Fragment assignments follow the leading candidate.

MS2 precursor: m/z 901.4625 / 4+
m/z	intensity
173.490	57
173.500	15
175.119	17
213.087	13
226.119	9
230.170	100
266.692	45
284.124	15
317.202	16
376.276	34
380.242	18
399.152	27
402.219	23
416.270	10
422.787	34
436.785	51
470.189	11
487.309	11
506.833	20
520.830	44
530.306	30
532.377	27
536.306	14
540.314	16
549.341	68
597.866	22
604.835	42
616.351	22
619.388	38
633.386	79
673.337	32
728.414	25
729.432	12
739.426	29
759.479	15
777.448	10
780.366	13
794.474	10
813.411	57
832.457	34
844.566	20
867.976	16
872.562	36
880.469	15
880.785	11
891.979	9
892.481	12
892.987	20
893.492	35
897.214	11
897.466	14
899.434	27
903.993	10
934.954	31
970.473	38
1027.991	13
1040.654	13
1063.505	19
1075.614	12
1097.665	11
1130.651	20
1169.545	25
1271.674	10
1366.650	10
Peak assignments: 376.276 y1 | 532.377 y2 | 266.692 y2²⁺ | 794.474 y4 | 540.314 y6²⁺ | 604.835 y7²⁺ | 813.411 y12²⁺ | 899.434 y14²⁺ | 934.954 y15²⁺ | 970.473 y16²⁺ | 1027.991 y17²⁺ | 1063.505 y18²⁺ | 1169.545 y20²⁺ | 402.219 b2 | 759.479 b3 | 380.242 b3²⁺ | 872.562 b4 | 436.785 b4²⁺ | 1040.654 b6 | 520.830 b6²⁺ | 1097.665 b7 | 549.341 b7²⁺ | 597.866 b8²⁺ | 633.386 b9²⁺ | 739.426 b11²⁺ | 832.457 b13²⁺ | 867.976 b14²⁺ | 777.448 y4-NH3 | 844.566 a4 | 897.214 precursor-NH3⁴⁺ | 213.087 int. PD | 226.119 int. PAG | 284.124 int. APD | 399.152 int. PDAD | 470.189 int. PDADA | 230.170 intact tag | 897.466 precursor-NH3⁴⁺ iso1
First choice: [TMT6plex]-GN[Deamidated]K[TMT6plex]IPAGPAPDADAAGDSGASDEWVFDRK[TMT6plex] (0.98)
Mods: a TMT 6/10/11-plex tag on the N-terminus, deamidation on N2, a TMT 6/10/11-plex tag on K3 and a TMT 6/10/11-plex tag on K29 | Mass error: -1.3 ppm | Observed mass: 3601.821 Da

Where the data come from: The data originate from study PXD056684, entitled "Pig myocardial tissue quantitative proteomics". Sample origin: Sus scrofa domesticus. The digesting enzyme was trypsin. How were the spectra acquired? On Orbitrap Fusion, using HCD.